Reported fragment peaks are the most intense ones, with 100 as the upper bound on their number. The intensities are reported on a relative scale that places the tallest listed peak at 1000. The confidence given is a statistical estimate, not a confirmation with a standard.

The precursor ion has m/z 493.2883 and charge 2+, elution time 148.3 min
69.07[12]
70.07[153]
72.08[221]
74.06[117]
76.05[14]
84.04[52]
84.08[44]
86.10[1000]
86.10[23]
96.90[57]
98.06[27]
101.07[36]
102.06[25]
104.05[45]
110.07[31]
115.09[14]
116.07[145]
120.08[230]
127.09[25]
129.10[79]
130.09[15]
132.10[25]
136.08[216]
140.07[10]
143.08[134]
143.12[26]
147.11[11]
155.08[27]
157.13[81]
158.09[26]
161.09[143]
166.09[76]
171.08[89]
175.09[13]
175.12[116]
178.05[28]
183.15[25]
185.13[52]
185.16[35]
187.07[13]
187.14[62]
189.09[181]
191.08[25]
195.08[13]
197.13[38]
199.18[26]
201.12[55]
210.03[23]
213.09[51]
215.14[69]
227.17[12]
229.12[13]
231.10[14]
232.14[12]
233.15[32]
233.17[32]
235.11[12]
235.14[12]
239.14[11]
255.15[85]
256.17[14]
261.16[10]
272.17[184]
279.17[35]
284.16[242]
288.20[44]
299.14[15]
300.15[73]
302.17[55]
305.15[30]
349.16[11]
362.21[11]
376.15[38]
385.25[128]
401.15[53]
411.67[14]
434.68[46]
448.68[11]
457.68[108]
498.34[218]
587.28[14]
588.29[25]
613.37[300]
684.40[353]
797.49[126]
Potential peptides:
  STLADLIPR - good, 95%
Elemental formula: C43H76N12O14
Calculated monoisotopic mass: 984.5604 Da
Cleavages seen: 7 of 8
Order not fixed by the main ion series: S1-T2
Interpreted peaks:
m/z 86.10: immonium L/I
m/z 684.40: y6
m/z 613.37: y5
m/z 284.16: b3-H2O
m/z 498.34: y4
m/z 272.17: y2
m/z 189.09: b2
m/z 70.07: immonium P
m/z 161.09: a2
m/z 385.25: y3
m/z 797.49: y7
m/z 74.06: immonium T
m/z 175.12: y1
m/z 171.08: b2-H2O
m/z 255.15: y2-NH3
m/z 157.13: int(LA-CO)
m/z 300.15: int(LAD)
m/z 215.14: int(TL)
m/z 187.14: int(TL-CO)
m/z 302.17: b3
m/z 201.12: int(DL-CO)
m/z 185.13: int(LA)
m/z 197.13: int(TL-H2O)
m/z 158.09: y1-NH3
m/z 199.18: int(LI-CO)
m/z 229.12: int(DL)
m/z 187.07: int(AD)
m/z 227.17: int(LI)

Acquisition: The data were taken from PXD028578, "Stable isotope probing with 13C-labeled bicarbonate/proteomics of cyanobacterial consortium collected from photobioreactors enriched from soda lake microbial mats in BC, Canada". Biological source: Phormidium sp. OSCR. Sample conditions: material: cell pellet; treatment: 13C-bicarbonate (2% 13C); setting: stirred photobioreactor, 16:8 h light:dark. The enzyme used for digestion was trypsin. The spectra come from Q Exactive, and fragmentation was by HCD.